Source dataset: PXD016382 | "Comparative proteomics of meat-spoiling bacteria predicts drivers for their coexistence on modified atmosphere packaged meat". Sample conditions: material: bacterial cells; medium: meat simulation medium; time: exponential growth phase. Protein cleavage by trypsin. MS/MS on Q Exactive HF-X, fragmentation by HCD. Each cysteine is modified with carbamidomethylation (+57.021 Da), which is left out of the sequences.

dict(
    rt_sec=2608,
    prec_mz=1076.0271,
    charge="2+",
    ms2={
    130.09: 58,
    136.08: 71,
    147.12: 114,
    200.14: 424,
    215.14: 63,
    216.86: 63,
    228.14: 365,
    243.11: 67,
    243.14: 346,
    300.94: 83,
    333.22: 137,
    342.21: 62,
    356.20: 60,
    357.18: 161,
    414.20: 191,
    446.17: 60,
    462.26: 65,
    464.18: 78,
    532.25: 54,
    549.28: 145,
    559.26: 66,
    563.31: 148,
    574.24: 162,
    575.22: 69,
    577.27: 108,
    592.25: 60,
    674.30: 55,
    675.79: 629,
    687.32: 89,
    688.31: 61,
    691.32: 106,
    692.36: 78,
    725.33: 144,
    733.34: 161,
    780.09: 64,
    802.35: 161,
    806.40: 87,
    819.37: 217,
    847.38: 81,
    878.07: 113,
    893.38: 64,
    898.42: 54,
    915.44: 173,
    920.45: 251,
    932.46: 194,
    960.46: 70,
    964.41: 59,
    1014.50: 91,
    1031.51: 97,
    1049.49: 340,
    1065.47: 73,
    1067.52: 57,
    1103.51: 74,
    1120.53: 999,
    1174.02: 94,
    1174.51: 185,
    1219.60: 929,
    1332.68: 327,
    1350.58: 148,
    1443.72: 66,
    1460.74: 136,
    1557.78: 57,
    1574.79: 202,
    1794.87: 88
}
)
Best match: NIEGYNQIVAENNETESVK [99%]
Modifications: none
Formula: C90H143N25O36
Theoretical neutral mass: 2150.0128 Da
Error: +12.5 ppm
Explained intensity: 71%
Order taken from the database: N1-I2, S17-V18
Peak identities:
  147.12 y1
  333.22 y3
  462.26 y4
  563.31 y5
  692.36 y6
  806.40 y7
  920.45 y8
  1049.49 y9
  1120.53 y10
  1219.60 y11
  1332.68 y12
  1460.74 y13
  1574.79 y14
  1794.87 y16
  228.14 b2
  357.18 b3
  414.20 b4
  577.27 b5
  691.32 b6
  819.37 b7
  932.46 b8
  130.09 y1-NH3
  1103.51 y10-NH3
  1443.72 y13-NH3
  559.26 b5-H2O
  802.35 b7-NH3
  915.44 b8-NH3
  1014.50 b9-NH3
  200.14 a2
  549.28 a5
  1067.52 parent-NH3++
  215.14 int(IE-CO)
  243.11 int(NQ)
  243.14 int(IE)
  356.20 int(NQI)
  136.08 imm. Y